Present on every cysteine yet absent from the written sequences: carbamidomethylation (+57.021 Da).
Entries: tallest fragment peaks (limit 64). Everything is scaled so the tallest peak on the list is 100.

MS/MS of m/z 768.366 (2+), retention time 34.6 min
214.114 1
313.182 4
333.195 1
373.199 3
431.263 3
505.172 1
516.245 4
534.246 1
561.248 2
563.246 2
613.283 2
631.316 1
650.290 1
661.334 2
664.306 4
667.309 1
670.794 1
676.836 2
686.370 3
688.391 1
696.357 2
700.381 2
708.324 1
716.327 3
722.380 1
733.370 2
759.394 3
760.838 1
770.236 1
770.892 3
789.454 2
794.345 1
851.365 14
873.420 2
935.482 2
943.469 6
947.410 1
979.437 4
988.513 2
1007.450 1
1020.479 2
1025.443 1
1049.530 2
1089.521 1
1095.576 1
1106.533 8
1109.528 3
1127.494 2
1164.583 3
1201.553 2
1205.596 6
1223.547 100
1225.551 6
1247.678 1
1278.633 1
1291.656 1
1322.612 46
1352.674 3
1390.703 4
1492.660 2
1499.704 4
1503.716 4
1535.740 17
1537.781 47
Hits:
* NVVPFQGMFPEDR (99%)
PTMs: none | Explained intensity: 49% | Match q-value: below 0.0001 | Protein match: Double-strand-break repair protein rad21 (PDIGIT_LOCUS7648, A0A9W4UGI2) | Residues whose order the peaks leave open: N1-V2, P4-F5, P10-R13
Peak assignments:
214.114 1 b2
313.182 4 b3
333.195 1 ?
373.199 3 ?
431.263 3 ?
505.172 1 ?
516.245 4 y4
534.246 1 ?
561.248 2 PFQGM internal
563.246 2 ?
613.283 2 ?
631.316 1 ?
650.290 1 ?
661.334 2 ?
664.306 4 ?
667.309 1 ?
670.794 1 ?
676.836 2 ?
686.370 3 ?
688.391 1 ?
696.357 2 ?
700.381 2 ?
708.324 1 ?
716.327 3 ?
722.380 1 ?
733.370 2 ?
759.394 3 ?
760.838 1 ?
770.236 1 ?
770.892 3 ?
789.454 2 ?
794.345 1 y6
851.365 14 y7
873.420 2 b8
935.482 2 ?
943.469 6 ?
947.410 1 ?
979.437 4 y8
988.513 2 ?
1007.450 1 ?
1020.479 2 b9
1025.443 1 ?
1049.530 2 ?
1089.521 1 ?
1095.576 1 ?
1106.533 8 ?
1109.528 3 ?
1127.494 2 ?
1164.583 3 ?
1201.553 2 ?
1205.596 6 ?
1223.547 100 y10
1225.551 6 ?
1247.678 1 ?
1278.633 1 ?
1291.656 1 ?
1322.612 46 y11
1352.674 3 ?
1390.703 4 ?
1492.660 2 ?
1499.704 4 ?
1503.716 4 ?
1535.740 17 ?
1537.781 47 ?

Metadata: Sample source (organism): Periconia digitata. Experimental condition: strain: Y3 (CNCM I-4278); material: mycelium. Protease: trypsin. Spectra were acquired on timsTOF Pro.